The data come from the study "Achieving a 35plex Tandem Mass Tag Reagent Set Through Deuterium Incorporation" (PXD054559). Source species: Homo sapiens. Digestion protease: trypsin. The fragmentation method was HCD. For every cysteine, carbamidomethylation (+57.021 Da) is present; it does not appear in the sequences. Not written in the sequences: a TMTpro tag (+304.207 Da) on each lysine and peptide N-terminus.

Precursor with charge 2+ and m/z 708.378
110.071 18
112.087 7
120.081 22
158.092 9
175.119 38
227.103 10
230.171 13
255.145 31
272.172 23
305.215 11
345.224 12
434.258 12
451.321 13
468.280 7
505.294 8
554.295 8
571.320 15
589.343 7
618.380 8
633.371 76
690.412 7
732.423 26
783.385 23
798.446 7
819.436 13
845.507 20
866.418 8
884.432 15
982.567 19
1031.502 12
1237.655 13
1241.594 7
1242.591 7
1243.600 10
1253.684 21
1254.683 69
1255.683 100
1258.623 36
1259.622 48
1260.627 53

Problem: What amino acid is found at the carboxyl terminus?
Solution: That is arginine (R).

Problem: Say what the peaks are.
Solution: 175.119 (y1), 272.172 (y2), 633.371 (y5), 819.436 (y7), 468.280 (b1), 783.385 (b4), 884.432 (b5), 1031.502 (b6), 158.092 (y1-NH3), 255.145 (y2-NH3), 866.418 (b5-H2O), 112.087 (R-NH3 immonium), 120.081 (F immonium), 305.215 (cleaved tag)

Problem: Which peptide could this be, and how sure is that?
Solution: YEADTFLPR 0.99

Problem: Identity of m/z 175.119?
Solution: m/z 175.119 is assigned as y1, that is, the last residue (R), charge 1+.

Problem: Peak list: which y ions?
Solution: y1, y2, y5 and y7.

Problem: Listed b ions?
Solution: b1, b4, b5 and b6.